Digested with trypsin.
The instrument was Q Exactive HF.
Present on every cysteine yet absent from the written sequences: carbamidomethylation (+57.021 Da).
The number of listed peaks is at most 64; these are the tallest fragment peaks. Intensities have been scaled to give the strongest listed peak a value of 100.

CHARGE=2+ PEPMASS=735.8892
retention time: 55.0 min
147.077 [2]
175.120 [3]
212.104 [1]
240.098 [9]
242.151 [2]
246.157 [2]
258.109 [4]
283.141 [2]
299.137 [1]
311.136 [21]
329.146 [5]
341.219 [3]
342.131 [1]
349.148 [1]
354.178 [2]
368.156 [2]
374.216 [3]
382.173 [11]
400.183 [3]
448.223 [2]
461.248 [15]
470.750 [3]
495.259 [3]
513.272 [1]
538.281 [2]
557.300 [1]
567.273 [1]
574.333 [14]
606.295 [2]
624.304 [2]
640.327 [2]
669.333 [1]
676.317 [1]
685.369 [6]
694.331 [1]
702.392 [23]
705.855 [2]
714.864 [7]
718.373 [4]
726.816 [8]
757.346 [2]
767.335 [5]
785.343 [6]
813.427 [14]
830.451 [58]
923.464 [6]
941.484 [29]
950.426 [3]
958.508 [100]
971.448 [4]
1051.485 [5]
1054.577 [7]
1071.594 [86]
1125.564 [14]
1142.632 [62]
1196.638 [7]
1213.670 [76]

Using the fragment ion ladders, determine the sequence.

Neutral precursor mass: 1469.764 Da, from m/z 735.8892 at charge 2+.

y series, read from the C-terminus, starting from water plus a proton (19.018):
y1 175.120: +156.102 = R
y2 246.157: +71.037 = A
y3 374.216: +128.059 = Q
y4 461.248: +87.032 = S
y5 574.333: +113.085 = L/I
y6 702.392: +128.059 = Q
y7 830.451: +128.059 = Q
y8 958.508: +128.057 = Q
y9 1071.594: +113.086 = L/I
y10 1142.632: +71.038 = A
y11 1213.670: +71.038 = A
Last y ion to whole peptide (MH+): 257.10 = possibly A + W, or C(+57.02) + P, or E + Q

With a proton (1.007) as the starting point, the b ladder from the N-terminus reads:
b2 258.109: +257.102 = possibly A + W, or C(+57.02) + P, or E + Q
b3 329.146: +71.037 = A
b4 400.183: +71.037 = A
b5 513.272: +113.089 = L/I

Combined: [257.102]AALQQQLSQAR. These steps give only the mass of each gap. L = Leu or Ile.

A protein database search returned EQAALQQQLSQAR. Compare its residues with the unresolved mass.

257.102: EQ, 257.101 by calculation
Peptide mass: 1469.759 Da (calculated).

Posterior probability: 99%
Ion assignments: y1 175.120, y2 246.157, y3 374.216, y4 461.248, y5 574.333, y6 702.392, y7 830.451, y8 958.508, y9 1071.594, y10 1142.632, y11 1213.670, b2 258.109, b3 329.146, b4 400.183, b5 513.272, y6-NH3 685.369, y7-NH3 813.427, y8-NH3 941.484, y8-H2O^2+ 470.750, y9-NH3 1054.577, y11-NH3 1196.638, b2-H2O 240.098, b3-H2O 311.136, b4-H2O 382.173, b5-H2O 495.259, b6-NH3 624.304, internal-LQ 242.151